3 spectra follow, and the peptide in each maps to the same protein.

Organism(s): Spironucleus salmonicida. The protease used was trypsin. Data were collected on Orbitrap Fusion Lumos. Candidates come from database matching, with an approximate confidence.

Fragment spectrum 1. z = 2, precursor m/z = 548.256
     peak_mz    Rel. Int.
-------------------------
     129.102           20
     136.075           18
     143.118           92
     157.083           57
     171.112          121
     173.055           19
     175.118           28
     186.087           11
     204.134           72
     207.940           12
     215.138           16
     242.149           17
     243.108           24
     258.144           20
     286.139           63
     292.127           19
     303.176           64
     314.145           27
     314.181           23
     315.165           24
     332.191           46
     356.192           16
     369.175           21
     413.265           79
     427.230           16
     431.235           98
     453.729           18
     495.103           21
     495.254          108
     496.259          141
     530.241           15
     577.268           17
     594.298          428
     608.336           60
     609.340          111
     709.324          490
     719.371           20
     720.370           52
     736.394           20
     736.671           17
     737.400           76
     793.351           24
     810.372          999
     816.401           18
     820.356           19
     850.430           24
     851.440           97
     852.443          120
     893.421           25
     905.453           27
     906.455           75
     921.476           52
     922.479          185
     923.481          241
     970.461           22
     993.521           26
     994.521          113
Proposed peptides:
  DGLTDYQQR | secure, 99%
Assignments:
175.118: y1
303.176: y2
431.235: y3
594.298: y4
709.324: y5
810.372: y6
173.055: b2
286.139: b3
577.268: y4-NH3
369.175: b4-H2O
258.144: a3
143.118: int GL-CO
171.112: int GL
215.138: int LT
292.127: int YQ
136.075: imm. Y

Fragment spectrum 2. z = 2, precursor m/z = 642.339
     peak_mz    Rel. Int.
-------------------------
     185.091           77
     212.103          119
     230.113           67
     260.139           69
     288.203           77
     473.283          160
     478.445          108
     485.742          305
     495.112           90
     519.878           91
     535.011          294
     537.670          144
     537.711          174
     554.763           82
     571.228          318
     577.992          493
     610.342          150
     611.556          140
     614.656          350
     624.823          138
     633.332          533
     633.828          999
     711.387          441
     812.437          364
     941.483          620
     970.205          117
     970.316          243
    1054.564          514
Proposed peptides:
  QTIETTHANIR | secure, 99%
Assignments:
288.203: y2
473.283: y4
610.342: y5
711.387: y6
812.437: y7
941.483: y8
1054.564: y9
230.113: b2
212.103: b2-H2O
633.332: parent-H2O(2+)
633.828: parent-NH3(2+)

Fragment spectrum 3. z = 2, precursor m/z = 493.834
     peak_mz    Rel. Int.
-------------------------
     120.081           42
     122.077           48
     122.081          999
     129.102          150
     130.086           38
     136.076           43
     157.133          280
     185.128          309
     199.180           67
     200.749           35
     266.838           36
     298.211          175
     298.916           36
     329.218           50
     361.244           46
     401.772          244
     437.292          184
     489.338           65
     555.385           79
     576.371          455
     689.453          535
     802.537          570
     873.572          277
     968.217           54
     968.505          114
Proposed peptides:
  LALLSKLTK | secure, 99%
Assignments:
361.244: y3
489.338: y4
576.371: y5
689.453: y6
802.537: y7
401.772: y7(2+)
873.572: y8
437.292: y8(2+)
185.128: b2
298.211: b3
129.102: y1-H2O
130.086: y1-NH3
157.133: a2
329.218: int LSK

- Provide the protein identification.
  Ribosomal protein L5 (SS50377_19211, V6LLC9).

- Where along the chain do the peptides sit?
  DGLTDYQQR (25-33), QTIETTHANIR (235-245), LALLSKLTK (282-290).

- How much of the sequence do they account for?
  covered=29; length=290 residues; coverage=10%